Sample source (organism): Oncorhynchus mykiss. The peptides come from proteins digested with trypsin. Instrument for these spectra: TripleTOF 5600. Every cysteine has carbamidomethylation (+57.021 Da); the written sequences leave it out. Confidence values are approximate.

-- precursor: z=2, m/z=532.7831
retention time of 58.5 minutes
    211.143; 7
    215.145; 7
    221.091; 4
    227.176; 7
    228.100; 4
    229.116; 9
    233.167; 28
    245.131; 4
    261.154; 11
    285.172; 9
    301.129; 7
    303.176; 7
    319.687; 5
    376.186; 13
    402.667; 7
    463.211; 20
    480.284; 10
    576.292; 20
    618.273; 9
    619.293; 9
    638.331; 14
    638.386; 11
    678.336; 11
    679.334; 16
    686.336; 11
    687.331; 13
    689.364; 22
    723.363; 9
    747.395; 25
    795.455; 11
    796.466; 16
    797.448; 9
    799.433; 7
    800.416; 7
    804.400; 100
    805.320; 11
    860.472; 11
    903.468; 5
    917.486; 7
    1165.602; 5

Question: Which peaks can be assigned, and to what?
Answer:
y2 +QR: 303.176
y3 +C: 463.211
y4 +L: 576.292
y5 +I: 689.364
y6 +D: 804.400
y7 +I: 917.486
b3 +FID: 376.186
a2: 233.167
internal IL: 227.176
internal ID: 229.116

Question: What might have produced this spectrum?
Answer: FIDILCQR
Assignment confidence: 99%

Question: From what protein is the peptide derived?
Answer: Annexin (LOC110536458, A0A8K9V7T8), residues 198 to 205.

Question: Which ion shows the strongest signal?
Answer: Ion: y6. m/z: 804.400. Corresponds to the last 6 residues (DILCQR), charge 1+.

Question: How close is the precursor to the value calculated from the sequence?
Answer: Error +3.0 ppm vs. calculated m/z 532.7815.